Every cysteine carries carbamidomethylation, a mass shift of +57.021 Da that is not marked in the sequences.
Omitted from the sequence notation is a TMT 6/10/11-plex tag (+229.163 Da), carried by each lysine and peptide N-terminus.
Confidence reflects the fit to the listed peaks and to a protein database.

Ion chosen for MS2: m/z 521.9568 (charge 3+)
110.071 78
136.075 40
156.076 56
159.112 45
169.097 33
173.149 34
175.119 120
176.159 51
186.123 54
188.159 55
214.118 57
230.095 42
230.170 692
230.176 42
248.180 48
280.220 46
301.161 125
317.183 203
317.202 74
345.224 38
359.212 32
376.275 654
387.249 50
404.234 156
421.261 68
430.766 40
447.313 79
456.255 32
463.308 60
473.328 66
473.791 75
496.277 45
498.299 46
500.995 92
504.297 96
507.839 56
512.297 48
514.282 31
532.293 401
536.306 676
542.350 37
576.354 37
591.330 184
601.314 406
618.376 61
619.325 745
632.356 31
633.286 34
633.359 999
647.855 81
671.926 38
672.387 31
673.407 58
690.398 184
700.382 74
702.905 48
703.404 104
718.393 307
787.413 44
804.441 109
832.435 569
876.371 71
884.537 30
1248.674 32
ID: SSQSVNVPCK, near certain, 99%
Modified residues: only the fixed ones
Molecular formula: C60[13C]8H116N16[15N]2O21S
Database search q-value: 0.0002
Precursor neutral mass: 1562.849 Da
Marked peaks: 633.359: y_3, 619.325: b_4, 230.170: cleaved tag, 536.306: y_2, 376.275: y_1, 832.435: b_6, 601.314: b_4-H2O, 532.293: b_3, 718.393: b_5, 317.183: y_3++, 690.398: a_5, 591.330: a_4, 404.234: b_2, 804.441: a_6, 504.297: a_3, 317.202: b_1, 700.382: b_5-H2O, 214.118: VN internal, 186.123: VN-CO internal, 514.282: b_3-H2O

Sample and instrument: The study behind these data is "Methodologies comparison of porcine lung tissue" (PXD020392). Sampled organism(s): Sus scrofa domesticus. Conditions of this sample: material: lung tissue; tmt mix: control and hydrogen sulfide inhalation lung samples; fraction: fraction 4. The peptides come from proteins digested with trypsin. Measured on Orbitrap Fusion Lumos (HCD).